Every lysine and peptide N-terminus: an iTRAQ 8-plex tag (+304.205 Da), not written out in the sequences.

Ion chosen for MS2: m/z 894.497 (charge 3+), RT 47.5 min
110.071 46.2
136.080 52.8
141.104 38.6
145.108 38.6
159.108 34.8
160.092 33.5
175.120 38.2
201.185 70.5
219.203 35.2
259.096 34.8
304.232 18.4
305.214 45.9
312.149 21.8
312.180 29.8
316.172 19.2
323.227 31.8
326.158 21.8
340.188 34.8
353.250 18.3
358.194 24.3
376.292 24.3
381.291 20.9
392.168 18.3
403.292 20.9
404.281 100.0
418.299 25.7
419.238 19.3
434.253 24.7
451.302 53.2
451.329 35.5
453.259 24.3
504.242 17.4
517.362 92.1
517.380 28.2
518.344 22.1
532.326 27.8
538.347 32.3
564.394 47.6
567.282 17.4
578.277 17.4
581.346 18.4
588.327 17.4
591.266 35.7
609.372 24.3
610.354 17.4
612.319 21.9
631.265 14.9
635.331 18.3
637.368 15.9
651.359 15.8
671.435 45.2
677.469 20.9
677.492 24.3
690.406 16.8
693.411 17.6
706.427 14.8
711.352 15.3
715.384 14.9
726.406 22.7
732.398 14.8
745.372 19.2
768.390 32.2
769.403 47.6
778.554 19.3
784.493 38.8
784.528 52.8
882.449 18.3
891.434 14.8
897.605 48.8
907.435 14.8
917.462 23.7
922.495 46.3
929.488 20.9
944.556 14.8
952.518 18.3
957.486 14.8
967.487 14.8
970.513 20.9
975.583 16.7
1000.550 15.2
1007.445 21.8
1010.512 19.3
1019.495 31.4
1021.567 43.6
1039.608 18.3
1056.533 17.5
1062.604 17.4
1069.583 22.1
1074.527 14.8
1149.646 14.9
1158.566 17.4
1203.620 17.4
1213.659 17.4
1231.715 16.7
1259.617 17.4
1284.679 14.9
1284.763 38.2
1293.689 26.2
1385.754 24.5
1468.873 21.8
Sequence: VLPGLIGGSADLASSNM(ox)TLLK
Confidence in the match: medium
Lower-ranked matches: VLPGLLGGSADLASSNM(ox)TLLK (very low)
Precursor neutral mass: 2680.469 Da
Ions assigned (best match): 564.394 -> y2 +LK, 677.492 -> y3 +L, 1039.608 -> y6 +NM(ox)T, 1213.659 -> y8 +SS, 404.281 -> b1 +V, 517.362 -> b2 +L, 671.435 -> b4 +PG, 784.528 -> b5 +L, 897.605 -> b6 +I, 1284.763 -> b11, 1468.873 -> b13 +LA, 690.406 -> y10-H2O^2+, 376.292 -> a1, 305.214 -> intact tag

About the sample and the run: The sample is from Arachis hypogaea. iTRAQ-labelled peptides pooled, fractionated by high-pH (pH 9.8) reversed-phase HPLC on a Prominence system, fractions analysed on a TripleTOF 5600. The sample: run type: fraction series; material: shell; extract: high-pH reversed-phase peptide fraction; itraq channels: mixed treatment conditions. The enzyme used for digestion was trypsin. The peptides were measured on TripleTOF 5600.